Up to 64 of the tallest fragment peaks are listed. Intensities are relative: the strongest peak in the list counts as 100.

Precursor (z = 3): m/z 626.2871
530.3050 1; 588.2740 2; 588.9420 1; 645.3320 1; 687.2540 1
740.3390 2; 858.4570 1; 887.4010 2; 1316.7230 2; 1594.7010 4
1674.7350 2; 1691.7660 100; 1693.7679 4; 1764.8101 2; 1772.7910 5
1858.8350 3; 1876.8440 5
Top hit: NAPDYC[+71.0371]HFNVDNAIGR
Estimated probability: 0.35
Measured neutral mass: 1875.839 Da
Ions assigned:
ion	m/z
y_5	530.31
y_6	645.33
y_8	858.46
y_12 2+	740.34
y_13	1594.70
y_14	1691.77
y_15 3+	588.27
y_14-NH3	1674.74
precursor	1876.84
internal PDYC[+71.0371]H	687.25

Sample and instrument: In terms of species, the sample is from Phytophthora nicotianae. Recorded for this sample: material: zoospore flagella membrane fraction; time: zoospore stage; medium: V8 liquid medium, then 2% water agar for 7 days, zoospores released in water; extract: membrane-enriched (Mem-PER), SDS-PAGE gel band in-gel tryptic digest. The sample was digested using trypsin. Run on timsTOF Pro.